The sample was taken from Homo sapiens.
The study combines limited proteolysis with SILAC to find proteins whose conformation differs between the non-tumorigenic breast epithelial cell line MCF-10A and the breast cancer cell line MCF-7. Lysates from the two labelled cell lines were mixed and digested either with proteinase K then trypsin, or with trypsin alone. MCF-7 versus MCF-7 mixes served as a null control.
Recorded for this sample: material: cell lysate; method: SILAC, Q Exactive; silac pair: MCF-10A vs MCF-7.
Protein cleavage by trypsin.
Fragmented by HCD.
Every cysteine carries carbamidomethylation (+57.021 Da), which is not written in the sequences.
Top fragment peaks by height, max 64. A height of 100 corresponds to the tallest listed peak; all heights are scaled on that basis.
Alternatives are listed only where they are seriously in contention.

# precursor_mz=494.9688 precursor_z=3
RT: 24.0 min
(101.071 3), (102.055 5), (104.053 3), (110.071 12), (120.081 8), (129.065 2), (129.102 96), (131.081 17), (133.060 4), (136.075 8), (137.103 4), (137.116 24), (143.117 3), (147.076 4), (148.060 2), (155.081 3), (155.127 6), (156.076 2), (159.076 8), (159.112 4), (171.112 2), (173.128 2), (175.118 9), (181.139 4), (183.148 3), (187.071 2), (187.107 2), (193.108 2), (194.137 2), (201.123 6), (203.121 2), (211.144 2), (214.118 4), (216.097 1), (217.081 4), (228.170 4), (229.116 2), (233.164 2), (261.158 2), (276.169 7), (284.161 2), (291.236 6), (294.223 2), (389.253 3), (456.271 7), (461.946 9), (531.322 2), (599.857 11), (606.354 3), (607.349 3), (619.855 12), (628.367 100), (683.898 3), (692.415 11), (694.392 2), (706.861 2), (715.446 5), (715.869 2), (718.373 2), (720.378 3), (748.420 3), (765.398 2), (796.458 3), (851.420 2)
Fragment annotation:
175.118: y1 +R
389.253: y3 +TL
715.446: y6 +PTK
599.857: y10++
628.367: y11++ +G
692.415: y12++ +K
461.946: y12+++
228.170: b2 +VK
619.855: y11-NH3++
683.898: y12-NH3++
211.144: b2-NH3
104.053: imm M
Ranking:
- VKGPVRMPTKTLR, probability 99%
Monoisotopic mass: 1481.8864 Da | Intensity explained: 36% | Cleavages seen: 6 of 12 | Protein: Small ribosomal subunit protein uS10 (RPS20, P60866) | Residues whose order the peaks leave open: P4-M7, P8-K10, T11-L12